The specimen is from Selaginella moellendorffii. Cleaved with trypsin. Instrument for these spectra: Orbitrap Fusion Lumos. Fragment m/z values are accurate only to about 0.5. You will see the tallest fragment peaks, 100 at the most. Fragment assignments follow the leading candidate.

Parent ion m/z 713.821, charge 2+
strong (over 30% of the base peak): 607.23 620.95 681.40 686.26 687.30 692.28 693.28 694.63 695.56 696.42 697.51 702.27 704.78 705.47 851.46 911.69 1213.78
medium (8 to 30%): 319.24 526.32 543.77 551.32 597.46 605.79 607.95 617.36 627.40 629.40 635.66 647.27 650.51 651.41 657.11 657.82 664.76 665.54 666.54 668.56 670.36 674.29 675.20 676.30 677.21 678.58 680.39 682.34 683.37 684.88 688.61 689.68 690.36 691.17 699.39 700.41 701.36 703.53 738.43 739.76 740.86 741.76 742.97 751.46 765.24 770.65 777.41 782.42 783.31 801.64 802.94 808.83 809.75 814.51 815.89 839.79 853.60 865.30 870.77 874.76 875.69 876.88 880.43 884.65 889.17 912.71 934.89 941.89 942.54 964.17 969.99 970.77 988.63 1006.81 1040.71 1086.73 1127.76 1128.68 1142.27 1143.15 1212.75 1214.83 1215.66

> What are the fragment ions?
620.95 is y_11²⁺, 704.78 is precursor-H2O²⁺, 911.69 is y_8, 526.32 is y_4, 1040.71 is y_9, 668.56 is y_6, 1127.76 is y_10, 597.46 is y_5, 782.42 is y_7, 912.71 is y_8+i, 627.40 is b_6-H2O, 988.63 is b_10

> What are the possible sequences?
1) GELSEENAASYEK | 0.99

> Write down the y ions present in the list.
y4, y5, y6, y7, y8, y9, y10 and y11.

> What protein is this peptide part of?
MIF4G domain-containing protein (SELMODRAFT_440923, D8RFF3), residues 287 to 299; the same sequence is also encoded elsewhere (other genes: 1).